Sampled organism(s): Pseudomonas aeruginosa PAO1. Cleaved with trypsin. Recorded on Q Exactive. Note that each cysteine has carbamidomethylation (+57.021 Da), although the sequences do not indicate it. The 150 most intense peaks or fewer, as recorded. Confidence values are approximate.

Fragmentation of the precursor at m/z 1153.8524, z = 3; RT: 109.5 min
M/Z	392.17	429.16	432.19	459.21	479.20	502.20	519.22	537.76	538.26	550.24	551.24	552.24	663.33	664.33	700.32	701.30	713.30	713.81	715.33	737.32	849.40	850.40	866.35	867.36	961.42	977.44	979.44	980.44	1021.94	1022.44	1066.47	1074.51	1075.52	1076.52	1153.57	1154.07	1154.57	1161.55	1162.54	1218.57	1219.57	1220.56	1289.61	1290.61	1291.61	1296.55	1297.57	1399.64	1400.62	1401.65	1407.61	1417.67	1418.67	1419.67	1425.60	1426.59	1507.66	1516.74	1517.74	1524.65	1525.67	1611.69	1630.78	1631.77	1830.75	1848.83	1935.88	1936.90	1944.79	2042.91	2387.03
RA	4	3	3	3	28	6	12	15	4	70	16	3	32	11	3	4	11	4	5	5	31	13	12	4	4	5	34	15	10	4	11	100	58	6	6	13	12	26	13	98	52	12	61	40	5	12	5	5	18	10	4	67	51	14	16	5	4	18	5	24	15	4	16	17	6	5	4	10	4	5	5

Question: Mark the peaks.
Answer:
ion	m/z
y3	392.17
y4	479.20
y5	550.24
y6	663.33
y7	849.40
y9	1074.51
y9^2	537.76
y10	1161.55
y11	1218.57
y12	1289.61
y13	1417.67
y14	1516.74
y15	1630.78
y17	1848.83
y18	1935.88
b6	737.32
b7	866.35
b8	979.44
b9	1066.47
b11	1296.55
b12	1425.60
b12^2	713.30
b13	1524.65
b14	1611.69
b18	2042.91
b18^2	1021.94
y13-H2O	1399.64
y13-NH3	1400.62
b8-H2O	961.42
b12-H2O	1407.61
b13-NH3	1507.66
b24-NH3^2	1297.57
internal SMNV	432.19
y9^2 13C	538.26
y5 13C	551.24
y6 13C	664.33
b12^2 13C	713.81
y7 13C	850.40
b7 13C	867.36
b8 13C	980.44
b18^2 13C	1022.44
y9 13C	1075.52
y9 13C2	1076.52
y10 13C	1162.54
y11 13C	1219.57
y11 13C2	1220.56
y12 13C	1290.61
y12 13C2	1291.61
y13 13C	1418.67
y13 13C2	1419.67
y14 13C	1517.74
y18 13C	1936.90

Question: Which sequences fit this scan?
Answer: YTNKDDEISTEEVSSMNVQAGSPQWIASCGR
Match confidence: 0.99
Lower-ranked matches: nothing close

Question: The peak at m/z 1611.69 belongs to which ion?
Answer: The m/z 1611.69 peak is b14, meaning the first 14 residues (YTNKDDEISTEEVS), charge 1+.

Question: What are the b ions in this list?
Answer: b6, b7, b8, b9, b11, b12, b13, b14 and b18.